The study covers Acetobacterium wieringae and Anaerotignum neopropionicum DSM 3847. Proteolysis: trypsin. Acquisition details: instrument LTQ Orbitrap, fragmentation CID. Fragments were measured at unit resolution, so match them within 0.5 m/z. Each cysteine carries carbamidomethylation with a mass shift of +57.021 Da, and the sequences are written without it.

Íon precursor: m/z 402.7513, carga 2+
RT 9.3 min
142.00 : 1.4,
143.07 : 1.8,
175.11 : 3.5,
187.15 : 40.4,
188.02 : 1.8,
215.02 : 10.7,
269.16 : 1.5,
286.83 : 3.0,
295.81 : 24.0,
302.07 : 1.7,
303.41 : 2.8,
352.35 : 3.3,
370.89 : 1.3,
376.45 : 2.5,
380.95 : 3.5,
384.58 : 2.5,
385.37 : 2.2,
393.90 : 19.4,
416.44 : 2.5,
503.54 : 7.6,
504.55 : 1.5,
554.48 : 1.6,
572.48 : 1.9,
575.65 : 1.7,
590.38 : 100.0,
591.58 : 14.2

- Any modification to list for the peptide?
  No modification to report.

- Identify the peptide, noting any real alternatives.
  TISSIKR 0.99

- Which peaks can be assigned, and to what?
  175.11: y1; 187.15: a2; 215.02: b2; 286.83: y5-H2O^2; 295.81: y5^2; 303.41: y2; 352.35: y6^2; 393.90: precursor-H2O^2; 416.44: y3; 503.54: y4; 504.55: y4+i; 590.38: y5; 591.58: y5+i

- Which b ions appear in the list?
  b2.

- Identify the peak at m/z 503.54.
  The signal at m/z 503.54 corresponds to y4, namely the last 4 residues (SIKR), charge 1+.

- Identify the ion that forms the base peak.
  The peak at m/z 590.38 is y5: the last 5 residues (SSIKR), charge 1+.